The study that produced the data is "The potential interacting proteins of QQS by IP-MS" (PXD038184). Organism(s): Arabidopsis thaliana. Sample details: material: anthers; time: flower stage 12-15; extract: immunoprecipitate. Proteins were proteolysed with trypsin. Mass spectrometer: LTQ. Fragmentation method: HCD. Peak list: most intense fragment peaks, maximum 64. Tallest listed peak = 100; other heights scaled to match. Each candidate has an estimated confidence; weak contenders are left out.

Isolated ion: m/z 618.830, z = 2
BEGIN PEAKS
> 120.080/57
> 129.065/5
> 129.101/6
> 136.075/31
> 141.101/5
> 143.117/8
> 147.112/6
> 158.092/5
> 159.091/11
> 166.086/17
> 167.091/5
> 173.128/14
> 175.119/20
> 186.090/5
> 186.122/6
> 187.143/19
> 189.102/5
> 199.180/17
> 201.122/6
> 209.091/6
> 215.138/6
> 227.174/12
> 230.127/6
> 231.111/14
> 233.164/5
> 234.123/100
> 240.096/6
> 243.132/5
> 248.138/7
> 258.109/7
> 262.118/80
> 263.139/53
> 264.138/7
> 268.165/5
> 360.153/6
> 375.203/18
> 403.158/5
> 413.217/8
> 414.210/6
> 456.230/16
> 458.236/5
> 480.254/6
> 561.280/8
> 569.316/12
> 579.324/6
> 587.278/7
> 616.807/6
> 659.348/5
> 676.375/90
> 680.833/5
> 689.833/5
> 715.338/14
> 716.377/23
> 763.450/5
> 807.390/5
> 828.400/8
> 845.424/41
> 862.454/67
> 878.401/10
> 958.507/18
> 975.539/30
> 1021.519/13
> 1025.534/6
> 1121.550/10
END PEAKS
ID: [+57.0215]-GFIWPVAAYR (likely)
Neutral mass: 1235.645 Da
Peak annotations:
BEGIN PEAKS
> 120.080/57 (imm. F)
> 129.065/5 (?)
> 129.101/6 (?)
> 136.075/31 (imm. Y)
> 141.101/5 (?)
> 143.117/8 (?)
> 147.112/6 (?)
> 158.092/5 (y1-NH3)
> 159.091/11 (imm. W)
> 166.086/17 (?)
> 167.091/5 (?)
> 173.128/14 (?)
> 175.119/20 (y1)
> 186.090/5 (?)
> 186.122/6 (?)
> 187.143/19 (?)
> 189.102/5 (?)
> 199.180/17 (?)
> 201.122/6 (?)
> 209.091/6 (?)
> 215.138/6 (?)
> 227.174/12 (?)
> 230.127/6 (?)
> 231.111/14 (?)
> 233.164/5 (?)
> 234.123/100 (a2)
> 240.096/6 (?)
> 243.132/5 (?)
> 248.138/7 (?)
> 258.109/7 (?)
> 262.118/80 (b2)
> 263.139/53 (?)
> 264.138/7 (?)
> 268.165/5 (int(PVA))
> 360.153/6 (?)
> 375.203/18 (b3)
> 403.158/5 (?)
> 413.217/8 (?)
> 414.210/6 (?)
> 456.230/16 (?)
> 458.236/5 (?)
> 480.254/6 (y4)
> 561.280/8 (b4)
> 569.316/12 (?)
> 579.324/6 (y5)
> 587.278/7 (?)
> 616.807/6 (?)
> 659.348/5 (y6-NH3)
> 676.375/90 (y6)
> 680.833/5 (?)
> 689.833/5 (?)
> 715.338/14 (?)
> 716.377/23 (?)
> 763.450/5 (?)
> 807.390/5 (?)
> 828.400/8 (?)
> 845.424/41 (y7-NH3)
> 862.454/67 (y7)
> 878.401/10 (?)
> 958.507/18 (y8-NH3)
> 975.539/30 (y8)
> 1021.519/13 (?)
> 1025.534/6 (?)
> 1121.550/10 (?)
END PEAKS